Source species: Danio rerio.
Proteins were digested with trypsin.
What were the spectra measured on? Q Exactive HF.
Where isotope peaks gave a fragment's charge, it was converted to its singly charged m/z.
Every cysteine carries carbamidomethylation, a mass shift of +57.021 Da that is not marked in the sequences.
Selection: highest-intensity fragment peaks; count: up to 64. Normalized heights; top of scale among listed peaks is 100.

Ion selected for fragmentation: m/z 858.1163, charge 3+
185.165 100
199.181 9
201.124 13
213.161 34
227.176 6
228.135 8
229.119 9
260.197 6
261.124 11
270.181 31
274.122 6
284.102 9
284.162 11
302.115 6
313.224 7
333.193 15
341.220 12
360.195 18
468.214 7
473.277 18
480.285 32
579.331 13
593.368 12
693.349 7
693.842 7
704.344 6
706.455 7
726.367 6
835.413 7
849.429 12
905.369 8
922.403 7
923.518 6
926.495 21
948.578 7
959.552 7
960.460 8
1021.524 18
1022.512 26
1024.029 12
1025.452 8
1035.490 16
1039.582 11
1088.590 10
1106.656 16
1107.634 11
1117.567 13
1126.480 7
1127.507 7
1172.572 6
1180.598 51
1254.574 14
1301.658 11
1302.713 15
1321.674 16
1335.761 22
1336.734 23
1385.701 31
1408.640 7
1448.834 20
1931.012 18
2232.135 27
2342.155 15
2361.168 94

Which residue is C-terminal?
K (lysine).

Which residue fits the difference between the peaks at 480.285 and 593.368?
Observed 113.083, residue mass 113.084, matched to leucine or isoleucine (L/I).

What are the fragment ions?
y2 +IK = 260.197; y4 +GY = 480.285; y5 +I = 593.368; y6 +L = 706.455; y8 +EI = 948.578; y10 +GT = 1106.656; y12 +TQ = 1335.761; y13 +L = 1448.834; y17 = 1931.012; y19 +WD = 2232.135; y21++ +GA = 1180.598; b2 +LV = 213.161; b3 +G = 270.181; b4 +A = 341.220; y21-H2O = 2342.155; a2 = 185.165; a4 = 313.224; internal-VGA = 228.135

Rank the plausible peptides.
LVGAWDSEEHLTQGTEILIGYIK - 0.99

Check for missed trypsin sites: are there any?
None were missed.

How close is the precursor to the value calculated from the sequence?
The calculated m/z equals 858.1146; accordingly, the error equals +1.9 ppm.